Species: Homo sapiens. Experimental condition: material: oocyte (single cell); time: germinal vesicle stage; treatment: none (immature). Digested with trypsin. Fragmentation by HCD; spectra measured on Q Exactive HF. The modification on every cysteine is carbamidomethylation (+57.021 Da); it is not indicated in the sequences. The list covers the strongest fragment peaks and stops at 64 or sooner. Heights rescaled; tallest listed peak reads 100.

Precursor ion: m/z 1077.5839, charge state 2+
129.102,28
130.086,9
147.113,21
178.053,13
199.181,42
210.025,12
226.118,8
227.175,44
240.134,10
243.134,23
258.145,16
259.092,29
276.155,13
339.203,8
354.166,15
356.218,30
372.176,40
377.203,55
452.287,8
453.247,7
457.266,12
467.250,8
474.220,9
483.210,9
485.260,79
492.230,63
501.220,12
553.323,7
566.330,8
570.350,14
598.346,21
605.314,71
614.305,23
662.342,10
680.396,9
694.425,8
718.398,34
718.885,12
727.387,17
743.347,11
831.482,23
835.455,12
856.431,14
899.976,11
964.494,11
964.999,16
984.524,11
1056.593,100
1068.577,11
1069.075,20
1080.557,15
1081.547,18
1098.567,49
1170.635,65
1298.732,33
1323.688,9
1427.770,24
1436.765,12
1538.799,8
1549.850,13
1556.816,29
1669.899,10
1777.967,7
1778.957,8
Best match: LLEEIEEKNPQLIIDTEK
Certainty: very strong, 99%
Mods: none; Formula: C95H160N22O34; Precursor mass error: +3.0 ppm; Backbone bonds with an ion: 15 of 17; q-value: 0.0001; Protein match: NACHT, LRR and PYD domains-containing protein 2 (NLRP2, Q9NX02); Residues: 1030-1047; Precursor neutral mass: 2153.153 Da
Matched peaks: y1+ 147.113; y2+ 276.155; y3+ 377.203; y4+ 492.230; y5+ 605.314; y6+ 718.398; y7+ 831.482; y9+ 1056.593; y10+ 1170.635; y11+ 1298.732; y12+ 1427.770; y13+ 1556.816; y14+ 1669.899; y14++ 835.455; y15++ 899.976; y16++ 964.494; b2+ 227.175; b3+ 356.218; b4+ 485.260; b5+ 598.346; b6+ 727.387; b7+ 856.431; b8+ 984.524; b9+ 1098.567; b11+ 1323.688; b11++ 662.342; b12+ 1436.765; b12++ 718.885; b13+ 1549.850; b15+ 1777.967; y1-H2O+ 129.102; y1-NH3+ 130.086; y2-H2O+ 258.145; y4-H2O+ 474.220; y13-H2O+ 1538.799; b4-H2O+ 467.250; b9-H2O+ 1080.557; b9-NH3+ 1081.547; a2+ 199.181; a4+ 457.266; a5+ 570.350; p-H2O++ 1068.577; p-NH3++ 1069.075; int PQ 226.118; int LE 243.134; int EE 259.092; int PQL 339.203; int LEE-H2O 354.166; int LEE 372.176; int PQLI 452.287; int NPQL 453.247; int EEIE 501.220; int PQLIID 680.396; y16++ M+1 964.999; b15+ M+1 1778.957